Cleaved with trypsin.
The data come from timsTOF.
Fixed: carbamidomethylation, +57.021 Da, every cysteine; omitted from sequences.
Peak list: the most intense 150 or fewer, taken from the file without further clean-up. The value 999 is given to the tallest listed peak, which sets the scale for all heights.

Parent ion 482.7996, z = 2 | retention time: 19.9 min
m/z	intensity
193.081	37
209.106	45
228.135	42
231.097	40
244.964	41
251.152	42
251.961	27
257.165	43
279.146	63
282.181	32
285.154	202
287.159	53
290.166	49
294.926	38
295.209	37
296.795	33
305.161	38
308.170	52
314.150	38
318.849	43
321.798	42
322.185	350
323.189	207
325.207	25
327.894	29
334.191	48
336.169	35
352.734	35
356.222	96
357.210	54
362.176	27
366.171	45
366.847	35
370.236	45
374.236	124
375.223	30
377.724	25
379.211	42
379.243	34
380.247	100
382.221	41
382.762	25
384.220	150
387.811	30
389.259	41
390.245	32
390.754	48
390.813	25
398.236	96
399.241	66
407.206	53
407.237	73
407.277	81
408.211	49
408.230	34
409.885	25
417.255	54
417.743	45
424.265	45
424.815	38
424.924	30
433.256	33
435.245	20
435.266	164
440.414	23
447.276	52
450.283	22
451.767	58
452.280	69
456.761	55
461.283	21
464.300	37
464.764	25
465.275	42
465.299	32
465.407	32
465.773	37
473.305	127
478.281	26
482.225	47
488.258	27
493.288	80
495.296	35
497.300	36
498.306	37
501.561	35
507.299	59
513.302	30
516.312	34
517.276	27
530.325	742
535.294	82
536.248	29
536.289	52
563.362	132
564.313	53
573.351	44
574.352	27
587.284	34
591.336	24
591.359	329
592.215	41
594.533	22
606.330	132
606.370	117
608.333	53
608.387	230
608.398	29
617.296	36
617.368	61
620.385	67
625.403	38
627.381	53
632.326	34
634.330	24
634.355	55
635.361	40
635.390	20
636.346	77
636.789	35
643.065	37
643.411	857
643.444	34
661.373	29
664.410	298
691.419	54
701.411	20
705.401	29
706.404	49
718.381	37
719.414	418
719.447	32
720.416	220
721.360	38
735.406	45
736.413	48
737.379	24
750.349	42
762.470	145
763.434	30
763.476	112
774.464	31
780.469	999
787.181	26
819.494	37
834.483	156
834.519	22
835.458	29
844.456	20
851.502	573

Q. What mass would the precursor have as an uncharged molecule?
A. 963.585 Da, found by subtracting 1.00728 from the m/z and multiplying the difference by 2.

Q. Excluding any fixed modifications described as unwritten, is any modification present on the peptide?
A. No.

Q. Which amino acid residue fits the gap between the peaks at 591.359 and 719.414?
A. A gap of 128.055 fits glutamine (Q), residue mass 128.059.

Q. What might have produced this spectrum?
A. LAHLGVQVK
Match confidence: 99%

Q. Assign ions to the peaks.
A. 374.236 y3, 473.305 y4, 530.325 y5, 643.411 y6, 780.469 y7, 851.502 y8, 322.185 b3, 435.266 b4, 591.359 b6, 719.414 b7, 357.210 y3-NH3, 513.302 y5-NH3, 763.434 y7-NH3, 382.221 y7-NH3²⁺, 834.483 y8-NH3, 417.743 y8-NH3²⁺, 417.255 b4-H2O, 573.351 b6-H2O, 701.411 b7-H2O, 563.362 a6, 691.419 a7, 285.154 internal GVQ, 308.170 internal HLG, 384.220 internal GVQV, 398.236 internal LGVQ, 407.237 internal HLGV, 574.352 b6-H2O 13C, 720.416 b7 13C

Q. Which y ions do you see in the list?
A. y3, y4, y5, y6, y7 and y8.